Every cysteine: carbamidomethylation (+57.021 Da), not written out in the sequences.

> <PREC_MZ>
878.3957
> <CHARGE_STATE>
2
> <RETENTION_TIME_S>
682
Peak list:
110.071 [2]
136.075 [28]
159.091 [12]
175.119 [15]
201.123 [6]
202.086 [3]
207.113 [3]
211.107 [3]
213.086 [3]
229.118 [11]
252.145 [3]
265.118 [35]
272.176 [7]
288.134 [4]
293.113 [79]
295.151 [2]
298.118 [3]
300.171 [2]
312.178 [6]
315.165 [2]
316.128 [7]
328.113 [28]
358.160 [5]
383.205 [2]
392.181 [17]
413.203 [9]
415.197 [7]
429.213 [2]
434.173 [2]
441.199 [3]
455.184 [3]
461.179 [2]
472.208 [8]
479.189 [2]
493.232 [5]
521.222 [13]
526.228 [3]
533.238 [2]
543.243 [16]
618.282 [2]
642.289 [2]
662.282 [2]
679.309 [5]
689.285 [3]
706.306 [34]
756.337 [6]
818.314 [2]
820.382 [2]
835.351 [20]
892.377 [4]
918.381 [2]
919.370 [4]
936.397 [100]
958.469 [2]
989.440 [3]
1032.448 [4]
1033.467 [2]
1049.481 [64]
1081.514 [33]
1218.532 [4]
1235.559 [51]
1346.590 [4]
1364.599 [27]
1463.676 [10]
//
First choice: YEVEWITEYACHR
Certainty: 99%
Mods: only the fixed ones
Chemical formula: C79H110N20O24S
Error: +2.6 ppm
Cleavages seen: 11 of 12
Annotated peaks:
175.12: y1
312.18: y2
472.21: y3
543.24: y4
706.31: y5
835.35: y6
936.40: y7
1049.48: y8
1235.56: y9
618.28: y9++
1364.60: y10
1463.68: y11
293.11: b2
392.18: b3
521.22: b4
820.38: b6
295.15: y2-NH3
455.18: y3-NH3
818.31: y6-NH3
918.38: y7-H2O
919.37: y7-NH3
1218.53: y9-NH3
1346.59: y10-H2O
689.29: b5-H2O
265.12: a2
493.23: a4
201.12: int. EV-CO
211.11: int. EV-H2O
229.12: int. EV
272.18: int. WI-CO
288.13: int. EW-CO
298.12: int. EW-H2O
300.17: int. WI
316.13: int. EW
358.16: int. EVE
415.20: int. VEW
429.21: int. EWI
110.07: imm. H
136.08: imm. Y
159.09: imm. W

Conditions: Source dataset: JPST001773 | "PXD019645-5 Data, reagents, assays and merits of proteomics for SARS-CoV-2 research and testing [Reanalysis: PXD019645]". The digesting enzyme was trypsin. Measured on Orbitrap Fusion Lumos.